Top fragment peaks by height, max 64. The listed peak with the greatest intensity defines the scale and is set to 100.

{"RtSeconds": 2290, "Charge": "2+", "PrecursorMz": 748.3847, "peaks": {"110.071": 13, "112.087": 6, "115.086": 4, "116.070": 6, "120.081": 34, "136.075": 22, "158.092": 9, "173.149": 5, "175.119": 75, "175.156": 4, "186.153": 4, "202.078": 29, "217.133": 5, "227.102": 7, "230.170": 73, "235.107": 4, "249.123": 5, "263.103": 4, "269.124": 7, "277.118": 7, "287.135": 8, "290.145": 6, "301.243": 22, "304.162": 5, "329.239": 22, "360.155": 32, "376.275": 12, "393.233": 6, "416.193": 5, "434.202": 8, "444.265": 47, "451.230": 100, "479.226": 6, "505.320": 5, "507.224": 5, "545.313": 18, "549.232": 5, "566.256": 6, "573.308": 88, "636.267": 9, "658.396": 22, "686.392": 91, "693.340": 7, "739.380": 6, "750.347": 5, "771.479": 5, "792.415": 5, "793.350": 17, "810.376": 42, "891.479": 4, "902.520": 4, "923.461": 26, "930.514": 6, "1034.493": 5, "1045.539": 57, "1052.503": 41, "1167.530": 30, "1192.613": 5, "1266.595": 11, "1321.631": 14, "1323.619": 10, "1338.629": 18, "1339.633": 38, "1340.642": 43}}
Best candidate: (tmt)-VDEIPFDFER 99%
Precursor error: -0.6 ppm
Intensity explained: 75%
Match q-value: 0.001
Observed mass: 1494.755 Da
Order not shown by the fragments: P5-F6
Annotation:
mz,ion
175.119,y(1)
304.162,y(2)
451.230,y(3)
566.256,y(4)
810.376,y(6)
923.461,y(7)
1052.503,y(8)
1167.530,y(9)
329.239,b(1)
444.265,b(2)
573.308,b(3)
686.392,b(4)
930.514,b(6)
1045.539,b(7)
1192.613,b(8)
158.092,y(1)-NH3
287.135,y(2)-NH3
434.202,y(3)-NH3
549.232,y(4)-NH3
793.350,y(6)-NH3
1034.493,y(8)-H2O
301.243,a(1)
545.313,a(3)
658.396,a(4)
902.520,a(6)
739.380,precursor-H2O++
235.107,int. FD-CO
249.123,int. FE-CO
263.103,int. FD
277.118,int. FE
360.155,int. PFD
507.224,int. PFDF
636.267,int. PFDFE
112.087,immonium R-NH3
120.081,immonium F
230.170,whole tag

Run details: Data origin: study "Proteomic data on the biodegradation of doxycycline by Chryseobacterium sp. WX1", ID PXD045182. Source organism: Chryseobacterium sp. P567. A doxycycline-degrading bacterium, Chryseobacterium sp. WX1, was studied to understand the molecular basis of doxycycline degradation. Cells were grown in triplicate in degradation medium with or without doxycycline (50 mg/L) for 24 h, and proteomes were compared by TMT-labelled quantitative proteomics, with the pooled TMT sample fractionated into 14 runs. Experimental condition: strain: WX1; material: cells; time: 24 h; medium: doxycycline degradation medium. Protease: trypsin. MS/MS on Orbitrap Exploris 480, fragmentation by HCD.